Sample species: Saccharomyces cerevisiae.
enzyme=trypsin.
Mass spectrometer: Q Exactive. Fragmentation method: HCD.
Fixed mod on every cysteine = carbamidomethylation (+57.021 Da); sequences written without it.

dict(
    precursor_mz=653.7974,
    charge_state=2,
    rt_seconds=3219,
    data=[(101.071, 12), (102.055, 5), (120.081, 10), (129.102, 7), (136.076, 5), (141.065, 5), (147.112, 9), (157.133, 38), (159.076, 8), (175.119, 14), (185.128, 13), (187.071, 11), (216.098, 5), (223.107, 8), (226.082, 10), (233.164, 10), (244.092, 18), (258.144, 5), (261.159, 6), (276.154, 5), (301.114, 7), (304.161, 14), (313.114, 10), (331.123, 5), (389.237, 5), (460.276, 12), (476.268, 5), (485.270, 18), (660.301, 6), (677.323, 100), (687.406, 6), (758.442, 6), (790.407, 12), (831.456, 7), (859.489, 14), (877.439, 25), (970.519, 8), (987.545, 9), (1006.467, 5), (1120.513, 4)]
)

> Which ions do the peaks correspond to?
  175.119 y1 +R
  304.161 y2 +E
  677.323 y5 +PFE
  790.407 y6 +I
  877.439 y7 +S
  1120.513 y9 +NE
  187.071 b2 +GE
  301.114 b3 +N
  660.301 y5-NH3
  159.076 a2
  216.098 int EN-CO
  226.082 int EN-H2O
  244.092 int EN
  313.114 int NES-H2O
  331.123 int NES
  102.055 immonium E
  120.081 immonium F

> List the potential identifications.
{"GENESIPFEER": "99%"}

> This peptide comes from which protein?
Uncharacterized protein YNL108C (YNL108C, P53929), residues 211 to 221.

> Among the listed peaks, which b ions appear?
b2 and b3.

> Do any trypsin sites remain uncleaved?
No site was missed.

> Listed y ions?
y1, y2, y5, y6, y7 and y9.